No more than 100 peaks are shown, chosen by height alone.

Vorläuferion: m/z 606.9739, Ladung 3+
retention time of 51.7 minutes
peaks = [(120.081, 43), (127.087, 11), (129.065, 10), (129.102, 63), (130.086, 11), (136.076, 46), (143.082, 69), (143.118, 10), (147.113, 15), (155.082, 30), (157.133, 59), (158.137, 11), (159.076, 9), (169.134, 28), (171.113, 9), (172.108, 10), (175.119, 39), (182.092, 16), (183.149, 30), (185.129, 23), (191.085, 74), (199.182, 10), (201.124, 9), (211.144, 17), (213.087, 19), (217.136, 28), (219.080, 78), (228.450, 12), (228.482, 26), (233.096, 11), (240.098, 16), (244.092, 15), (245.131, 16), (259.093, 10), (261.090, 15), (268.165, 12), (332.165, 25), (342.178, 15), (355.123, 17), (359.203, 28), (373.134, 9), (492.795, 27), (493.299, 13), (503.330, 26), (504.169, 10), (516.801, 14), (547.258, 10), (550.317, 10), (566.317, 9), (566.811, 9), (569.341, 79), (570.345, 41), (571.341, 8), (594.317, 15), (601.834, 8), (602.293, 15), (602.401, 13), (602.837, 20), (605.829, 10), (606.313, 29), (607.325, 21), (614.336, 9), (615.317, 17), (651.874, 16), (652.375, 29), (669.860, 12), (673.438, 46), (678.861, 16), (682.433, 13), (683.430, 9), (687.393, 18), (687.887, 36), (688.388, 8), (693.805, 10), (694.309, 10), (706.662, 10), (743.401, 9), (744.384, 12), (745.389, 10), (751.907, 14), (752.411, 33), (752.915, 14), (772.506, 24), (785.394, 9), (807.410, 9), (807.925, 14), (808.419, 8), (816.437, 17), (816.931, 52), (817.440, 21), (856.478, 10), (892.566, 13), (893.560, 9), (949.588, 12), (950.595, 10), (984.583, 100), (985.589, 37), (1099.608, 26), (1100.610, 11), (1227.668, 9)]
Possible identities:
* SMLMEQDPDVAVTVRK, 0.99
Theoretical neutral mass: 1817.9016 Da; Precursor error: -0.9 ppm; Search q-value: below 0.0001; Protein: Nucleolar complex protein 3 homolog (NOC3L, Q8WTT2); Position in protein: 241-256; Precursor neutral mass: 1817.900 Da; Order taken from the database: S1-M2, P8-D9, T13-R15
Peaks accounted for: 984.58 y9, 219.08 b2, 191.09 a2, 129.10 y1-H2O, 673.44 y6, 985.59 y9 isotope, 492.80 y9++, 1099.61 y10, 503.33 y4, 332.17 b3, 772.51 y7, 355.12 int. EQD-H2O, 678.86 y12++, 147.11 y1, 493.30 y9++ isotope, 602.40 y5, 669.86 y12-H2O++, 744.38 y13++, 1100.61 y10 isotope, 130.09 y1-NH3, 1227.67 y11, 373.13 int. EQD, 614.34 y11++
Probable co-eluting peptide: QAILGEHPSSFRHDGYGSHGPLLPLPSR, charge 5, m/z 605.91; its peaks: 175.12 y1, 359.20 y3, 569.34 y5, 892.57 y8, 949.59 y9

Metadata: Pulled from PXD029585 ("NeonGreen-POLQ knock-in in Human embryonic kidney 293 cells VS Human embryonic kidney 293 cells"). Source organism: Homo sapiens. Sample conditions: strain: HEK-293T; material: nuclear extract; extract: mNeonGreen-Trap immunoprecipitation. Digestion of the proteins employed trypsin. Mass spectrometer Orbitrap Exploris 480, fragmentation HCD.